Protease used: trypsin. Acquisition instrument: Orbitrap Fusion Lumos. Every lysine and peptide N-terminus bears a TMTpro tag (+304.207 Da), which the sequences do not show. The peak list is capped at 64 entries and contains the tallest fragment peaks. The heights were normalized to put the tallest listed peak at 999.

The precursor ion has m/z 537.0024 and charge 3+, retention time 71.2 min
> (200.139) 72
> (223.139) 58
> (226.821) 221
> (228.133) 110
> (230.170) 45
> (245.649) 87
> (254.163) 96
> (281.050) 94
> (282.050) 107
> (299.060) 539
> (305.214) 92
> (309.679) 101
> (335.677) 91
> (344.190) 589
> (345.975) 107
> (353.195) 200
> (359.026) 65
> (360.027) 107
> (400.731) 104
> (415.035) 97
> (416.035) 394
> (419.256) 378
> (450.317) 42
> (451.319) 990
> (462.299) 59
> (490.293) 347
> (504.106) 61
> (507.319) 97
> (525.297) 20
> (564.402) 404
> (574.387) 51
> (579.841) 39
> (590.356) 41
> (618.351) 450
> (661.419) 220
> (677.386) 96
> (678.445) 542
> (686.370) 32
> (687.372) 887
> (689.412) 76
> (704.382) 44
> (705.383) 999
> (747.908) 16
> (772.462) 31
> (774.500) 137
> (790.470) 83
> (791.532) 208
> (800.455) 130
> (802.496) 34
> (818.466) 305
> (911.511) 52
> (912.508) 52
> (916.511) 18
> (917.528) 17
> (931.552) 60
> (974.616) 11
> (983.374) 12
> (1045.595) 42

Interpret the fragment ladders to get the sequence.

In neutral form, the 3+ precursor at m/z 537.0024 has a mass of 1607.985 Da.

Here is the y series, read from the C-terminus and starting from water plus a proton (19.018):
y1 451.319: +432.301 = K(+304.21)
y2 564.402: +113.083 = L/I
y3 678.445: +114.043 = N
y4 791.532: +113.087 = L/I
What remains between the final y ion and the whole peptide (MH+)? 817.46 = a gap, not read here

Beginning at a proton (1.007), read the b ions from the N-terminus:
b1 419.256: +418.249 = N with the terminal +304.21
b2 490.293: +71.037 = A
b3 618.351: +128.058 = Q
b4 705.383: +87.032 = S
b5 818.466: +113.083 = L/I
b6 931.552: +113.086 = L/I
b7 1045.595: +114.043 = N
End of the b ladder to MH+ - H2O: 545.39 = tentatively K(+304.21) + L/I, order unknown

Sequence matched: NAQSILNLK (theoretical mass 1607.986 Da). Caveat: nothing in these steps tells L from I.

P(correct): 0.99
Explained peaks:
451.319  y1
564.402  y2
678.445  y3
791.532  y4
419.256  b1
490.293  b2
618.351  b3
705.383  b4
818.466  b5
931.552  b6
1045.595  b7
661.419  y3-NH3
774.500  y4-NH3
974.616  y6-NH3
687.372  b4-H2O
800.455  b5-H2O
462.299  a2
590.356  a3
677.386  a4
790.470  a5
200.139  int LN-CO
228.133  int LN
305.214  cleaved tag